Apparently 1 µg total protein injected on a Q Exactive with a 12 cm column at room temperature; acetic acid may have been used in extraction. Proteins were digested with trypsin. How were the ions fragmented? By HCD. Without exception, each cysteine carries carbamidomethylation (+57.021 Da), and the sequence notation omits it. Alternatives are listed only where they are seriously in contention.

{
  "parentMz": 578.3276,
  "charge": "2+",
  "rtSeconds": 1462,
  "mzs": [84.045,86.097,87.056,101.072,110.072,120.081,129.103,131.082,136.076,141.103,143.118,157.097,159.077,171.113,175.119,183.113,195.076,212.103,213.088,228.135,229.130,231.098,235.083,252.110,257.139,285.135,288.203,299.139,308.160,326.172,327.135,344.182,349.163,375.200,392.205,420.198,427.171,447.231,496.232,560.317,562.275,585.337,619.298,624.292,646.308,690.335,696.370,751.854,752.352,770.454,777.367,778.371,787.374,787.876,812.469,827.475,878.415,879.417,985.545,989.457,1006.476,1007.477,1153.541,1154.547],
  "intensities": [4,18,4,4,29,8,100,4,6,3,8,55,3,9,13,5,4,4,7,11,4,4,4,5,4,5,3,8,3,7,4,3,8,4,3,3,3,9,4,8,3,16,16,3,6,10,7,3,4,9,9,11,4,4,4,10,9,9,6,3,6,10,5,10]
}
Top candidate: VAGTGPILGNTR - high, 99%
Formula: C49H86N16O16; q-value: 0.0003; Observed mass: 1154.641 Da; Order taken from the database: V1-A2, P6-I7, G9-T11
Assignments:
y1 175.119
y4 447.231
y5 560.317
y7 770.454
y8 827.475
y10 985.545
b2 171.113
b3 228.135
a2 143.118
L/I immonium 86.097
N immonium 87.056
Likely co-fragmented peptide: GVAPNHFQTSAGNCLR [z=3] - b2 157.097, y2 288.203, y4 562.275, y5 619.298, y6 690.335, y7 777.367, y8 878.415, y9 1006.476, y10 1153.541